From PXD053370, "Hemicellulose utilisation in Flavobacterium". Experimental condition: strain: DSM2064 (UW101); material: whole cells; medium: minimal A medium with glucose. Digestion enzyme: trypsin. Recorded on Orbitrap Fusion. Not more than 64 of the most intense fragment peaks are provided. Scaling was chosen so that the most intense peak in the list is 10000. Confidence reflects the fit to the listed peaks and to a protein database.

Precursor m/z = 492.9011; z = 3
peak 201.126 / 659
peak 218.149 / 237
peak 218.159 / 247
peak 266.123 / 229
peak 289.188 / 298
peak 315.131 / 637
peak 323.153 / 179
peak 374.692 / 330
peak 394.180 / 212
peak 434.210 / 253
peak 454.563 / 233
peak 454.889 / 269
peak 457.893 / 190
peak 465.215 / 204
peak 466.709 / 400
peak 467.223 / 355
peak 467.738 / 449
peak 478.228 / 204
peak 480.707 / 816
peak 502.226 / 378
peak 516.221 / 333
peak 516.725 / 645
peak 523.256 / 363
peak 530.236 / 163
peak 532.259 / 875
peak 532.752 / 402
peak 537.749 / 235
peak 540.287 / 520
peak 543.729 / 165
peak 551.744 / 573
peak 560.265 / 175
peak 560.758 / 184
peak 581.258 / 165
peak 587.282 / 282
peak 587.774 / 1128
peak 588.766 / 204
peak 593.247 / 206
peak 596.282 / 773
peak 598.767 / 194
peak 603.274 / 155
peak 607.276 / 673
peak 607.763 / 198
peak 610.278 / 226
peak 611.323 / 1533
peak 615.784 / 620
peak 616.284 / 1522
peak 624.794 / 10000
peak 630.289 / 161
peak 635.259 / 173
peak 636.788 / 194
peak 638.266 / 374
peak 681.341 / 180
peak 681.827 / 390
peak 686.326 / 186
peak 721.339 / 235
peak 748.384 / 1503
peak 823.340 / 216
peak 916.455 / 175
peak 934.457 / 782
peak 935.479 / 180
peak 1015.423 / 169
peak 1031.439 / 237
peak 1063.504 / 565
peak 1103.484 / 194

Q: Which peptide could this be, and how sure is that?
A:
- DLGQEWHANHAAK 0.99

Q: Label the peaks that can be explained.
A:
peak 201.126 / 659 a2
peak 218.149 / 237 y2
peak 218.159 / 247 ?
peak 266.123 / 229 ?
peak 289.188 / 298 y3
peak 315.131 / 637 internal GQE
peak 323.153 / 179 ?
peak 374.692 / 330 y7(2+)
peak 394.180 / 212 internal ANHA
peak 434.210 / 253 ?
peak 454.563 / 233 y12(3+)
peak 454.889 / 269 ?
peak 457.893 / 190 ?
peak 465.215 / 204 ?
peak 466.709 / 400 ?
peak 467.223 / 355 ?
peak 467.738 / 449 y8(2+)
peak 478.228 / 204 ?
peak 480.707 / 816 ?
peak 502.226 / 378 ?
peak 516.221 / 333 ?
peak 516.725 / 645 ?
peak 523.256 / 363 y5-NH3
peak 530.236 / 163 ?
peak 532.259 / 875 y9(2+)
peak 532.752 / 402 ?
peak 537.749 / 235 ?
peak 540.287 / 520 y5
peak 543.729 / 165 ?
peak 551.744 / 573 ?
peak 560.265 / 175 ?
peak 560.758 / 184 ?
peak 581.258 / 165 ?
peak 587.282 / 282 y10-H2O(2+)
peak 587.774 / 1128 y10-NH3(2+)
peak 588.766 / 204 ?
peak 593.247 / 206 ?
peak 596.282 / 773 y10(2+)
peak 598.767 / 194 ?
peak 603.274 / 155 ?
peak 607.276 / 673 ?
peak 607.763 / 198 ?
peak 610.278 / 226 ?
peak 611.323 / 1533 y6
peak 615.784 / 620 y11-H2O(2+)
peak 616.284 / 1522 y11-NH3(2+)
peak 624.794 / 10000 y11(2+)
peak 630.289 / 161 b11(2+)
peak 635.259 / 173 ?
peak 636.788 / 194 ?
peak 638.266 / 374 ?
peak 681.341 / 180 y12(2+)
peak 681.827 / 390 ?
peak 686.326 / 186 ?
peak 721.339 / 235 ?
peak 748.384 / 1503 y7
peak 823.340 / 216 ?
peak 916.455 / 175 ?
peak 934.457 / 782 y8
peak 935.479 / 180 ?
peak 1015.423 / 169 ?
peak 1031.439 / 237 ?
peak 1063.504 / 565 y9
peak 1103.484 / 194 ?